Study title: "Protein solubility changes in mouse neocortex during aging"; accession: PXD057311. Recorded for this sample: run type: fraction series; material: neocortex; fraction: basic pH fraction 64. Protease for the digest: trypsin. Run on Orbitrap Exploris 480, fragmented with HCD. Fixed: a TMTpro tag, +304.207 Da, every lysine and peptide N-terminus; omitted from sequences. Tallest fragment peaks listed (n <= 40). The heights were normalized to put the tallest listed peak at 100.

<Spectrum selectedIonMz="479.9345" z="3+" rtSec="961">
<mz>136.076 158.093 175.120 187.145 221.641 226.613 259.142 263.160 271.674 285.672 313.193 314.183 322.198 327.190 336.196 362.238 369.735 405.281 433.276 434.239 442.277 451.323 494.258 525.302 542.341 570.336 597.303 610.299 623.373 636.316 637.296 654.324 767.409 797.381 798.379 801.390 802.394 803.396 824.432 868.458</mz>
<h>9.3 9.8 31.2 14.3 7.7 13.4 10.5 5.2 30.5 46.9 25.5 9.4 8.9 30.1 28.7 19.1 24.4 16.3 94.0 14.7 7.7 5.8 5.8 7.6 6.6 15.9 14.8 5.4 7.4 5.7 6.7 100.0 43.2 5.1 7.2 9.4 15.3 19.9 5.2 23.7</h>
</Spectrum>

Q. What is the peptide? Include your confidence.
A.
* GAHTIGYGTTR (0.99)

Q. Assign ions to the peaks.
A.
ion	m/z
y6	654.324
b2	433.276
b3^2+	285.672
y7	767.409
y1	175.120
b4-18^2+	327.190
b4^2+	336.196
y8	868.458
b1	362.238
a2	405.281
b3	570.336
y5	597.303
y4	434.239
y2-17	259.142
y1-17	158.093
Y immonium	136.076
y6-17	637.296
a3	542.341
y9-18^2+	494.258
y6-18	636.316

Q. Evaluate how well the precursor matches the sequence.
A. A theoretical m/z of 479.9305 puts the error at +8.3 ppm.